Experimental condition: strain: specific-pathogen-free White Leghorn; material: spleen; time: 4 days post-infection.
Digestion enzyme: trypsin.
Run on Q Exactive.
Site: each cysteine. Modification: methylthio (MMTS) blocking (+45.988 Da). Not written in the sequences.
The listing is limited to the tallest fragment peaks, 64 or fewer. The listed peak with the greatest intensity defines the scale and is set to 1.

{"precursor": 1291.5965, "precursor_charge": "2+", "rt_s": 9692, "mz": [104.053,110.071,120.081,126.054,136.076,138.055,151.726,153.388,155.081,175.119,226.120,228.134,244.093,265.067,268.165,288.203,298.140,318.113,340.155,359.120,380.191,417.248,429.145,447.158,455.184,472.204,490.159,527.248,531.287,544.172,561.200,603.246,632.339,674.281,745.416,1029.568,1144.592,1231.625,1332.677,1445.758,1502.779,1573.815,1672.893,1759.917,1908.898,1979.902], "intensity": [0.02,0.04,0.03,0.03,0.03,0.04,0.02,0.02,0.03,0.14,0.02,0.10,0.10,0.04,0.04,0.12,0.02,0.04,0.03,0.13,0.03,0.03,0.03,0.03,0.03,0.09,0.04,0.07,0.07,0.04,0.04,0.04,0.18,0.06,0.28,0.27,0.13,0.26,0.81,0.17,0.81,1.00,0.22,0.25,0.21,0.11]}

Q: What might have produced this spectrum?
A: LNEDMACSVAGITSDANVLTNELR, 99%

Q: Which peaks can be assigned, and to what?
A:
- y15, 1573.82
- y12, 1332.68
- y14, 1502.78
- y6, 745.42
- y9, 1029.57
- y11, 1231.63
- y17, 1759.92
- y16, 1672.89
- y18, 1908.90
- y5, 632.34
- y13, 1445.76
- y1, 175.12
- internal-NED, 359.12
- y10, 1144.59
- y2, 288.20
- b2, 228.13
- internal-NE, 244.09
- b4, 472.20
- y4, 531.29
- b6, 674.28
- internal-NEDM, 490.16
- internal-DMA, 318.11
- b5, 603.25
- y3, 417.25
- M immonium, 104.05